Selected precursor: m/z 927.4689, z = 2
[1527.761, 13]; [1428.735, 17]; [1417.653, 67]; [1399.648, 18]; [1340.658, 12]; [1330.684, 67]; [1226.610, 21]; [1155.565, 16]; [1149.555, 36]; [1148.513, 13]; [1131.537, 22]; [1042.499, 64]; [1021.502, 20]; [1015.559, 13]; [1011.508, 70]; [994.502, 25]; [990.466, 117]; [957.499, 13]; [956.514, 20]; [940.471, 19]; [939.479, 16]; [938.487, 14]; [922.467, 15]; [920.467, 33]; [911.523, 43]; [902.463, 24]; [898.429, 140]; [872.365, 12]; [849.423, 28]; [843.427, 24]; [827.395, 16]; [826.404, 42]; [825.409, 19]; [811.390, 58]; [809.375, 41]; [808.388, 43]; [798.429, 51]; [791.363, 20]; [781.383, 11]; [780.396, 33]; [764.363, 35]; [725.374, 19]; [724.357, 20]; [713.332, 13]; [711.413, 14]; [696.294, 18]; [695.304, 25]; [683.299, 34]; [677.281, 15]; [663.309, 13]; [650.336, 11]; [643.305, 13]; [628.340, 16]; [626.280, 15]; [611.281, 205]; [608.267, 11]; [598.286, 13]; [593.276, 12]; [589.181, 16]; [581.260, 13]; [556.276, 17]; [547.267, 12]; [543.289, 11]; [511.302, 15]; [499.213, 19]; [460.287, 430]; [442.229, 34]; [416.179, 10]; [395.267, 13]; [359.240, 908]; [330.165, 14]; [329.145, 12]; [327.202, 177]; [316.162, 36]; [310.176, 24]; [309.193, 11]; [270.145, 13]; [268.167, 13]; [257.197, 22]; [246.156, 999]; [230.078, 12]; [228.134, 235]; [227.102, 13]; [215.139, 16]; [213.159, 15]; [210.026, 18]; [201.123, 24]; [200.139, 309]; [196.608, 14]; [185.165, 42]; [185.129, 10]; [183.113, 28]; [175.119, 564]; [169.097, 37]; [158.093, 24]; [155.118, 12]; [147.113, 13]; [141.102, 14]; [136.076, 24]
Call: NLVDNSSLLSSLC[Trioxidation]TIAR [probable, 90%]
PTMs: trioxidation on C13
Backbone bonds with an ion: 14 of 16
Neutral mass: 1852.923 Da
Ion assignments: 158.093 y(1)-NH3+, 175.119 y(1)+, 183.113 int(SL-H2O), 185.129 int(IA), 185.165 int(LV-CO), 200.139 a(2)+, 201.123 int(SL), 213.159 int(LV), 215.139 int(TI), 228.134 b(2)+, 230.078 int(DN), 246.156 y(2)+, 309.193 b(3)-H2O+, 310.176 b(3)-NH3+, 327.202 b(3)+, 329.145 int(VDN), 359.240 y(3)+, 416.179 int(VDNS), 442.229 b(4)+, 460.287 y(4)+, 556.276 b(5)+, 593.276 y(5)-H2O+, 611.281 y(5)+, 626.280 b(6)-NH3+, 643.305 b(6)+, 724.357 y(6)+, 764.363 y(14)++, 811.390 y(7)+, 825.409 b(8)-H2O+, 843.427 b(8)+, 898.429 y(8)+, 938.487 b(9)-H2O+, 939.479 b(9)-NH3+, 956.514 b(9)+, 1011.508 y(9)+

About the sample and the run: The sample comes from Sordaria macrospora. Enzymatic digestion was performed using trypsin.